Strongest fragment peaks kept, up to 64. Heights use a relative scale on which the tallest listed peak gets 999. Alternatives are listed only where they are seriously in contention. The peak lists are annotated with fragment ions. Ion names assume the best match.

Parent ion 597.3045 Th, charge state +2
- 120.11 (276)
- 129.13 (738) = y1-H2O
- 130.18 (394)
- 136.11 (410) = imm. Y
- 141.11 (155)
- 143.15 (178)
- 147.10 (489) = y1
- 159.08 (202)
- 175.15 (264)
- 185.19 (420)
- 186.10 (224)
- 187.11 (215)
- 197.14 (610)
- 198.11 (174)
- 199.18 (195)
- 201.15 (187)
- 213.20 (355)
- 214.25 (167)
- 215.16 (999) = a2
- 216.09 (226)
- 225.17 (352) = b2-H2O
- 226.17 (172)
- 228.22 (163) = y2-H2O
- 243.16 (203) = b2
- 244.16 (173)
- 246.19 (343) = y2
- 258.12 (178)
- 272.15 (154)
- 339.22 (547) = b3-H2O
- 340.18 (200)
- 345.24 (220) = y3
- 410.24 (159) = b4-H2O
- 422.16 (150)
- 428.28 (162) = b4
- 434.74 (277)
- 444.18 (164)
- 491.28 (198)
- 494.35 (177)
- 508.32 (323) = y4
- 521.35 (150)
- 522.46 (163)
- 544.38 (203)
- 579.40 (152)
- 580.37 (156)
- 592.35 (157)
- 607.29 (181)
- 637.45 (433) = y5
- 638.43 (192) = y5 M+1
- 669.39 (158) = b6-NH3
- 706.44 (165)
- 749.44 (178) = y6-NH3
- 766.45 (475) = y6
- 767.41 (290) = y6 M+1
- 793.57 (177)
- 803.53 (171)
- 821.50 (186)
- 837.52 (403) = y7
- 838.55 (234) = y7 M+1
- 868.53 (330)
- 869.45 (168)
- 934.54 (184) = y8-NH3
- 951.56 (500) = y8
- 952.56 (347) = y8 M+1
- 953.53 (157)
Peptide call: ELNAEEYVVK [almost certain, 99%]
Chemical formula: C53H84N12O19 | Theoretical neutral mass: 1192.5976 Da | Intensity explained: 50% | Cleavages seen: 8 of 9 | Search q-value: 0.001 | Source protein: Succinate-CoA ligase subunit beta (A0A913XF06) | Observed mass: 1192.594 Da

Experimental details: Origin (species): Exaiptasia diaphana. Sample details: material: host tissue fraction (symbionts removed). Digestion of the proteins employed trypsin. The instrument in this experiment was Orbitrap Fusion Lumos; ions were fragmented by HCD. Low-resolution MS/MS; allow 0.5 m/z on fragment masses.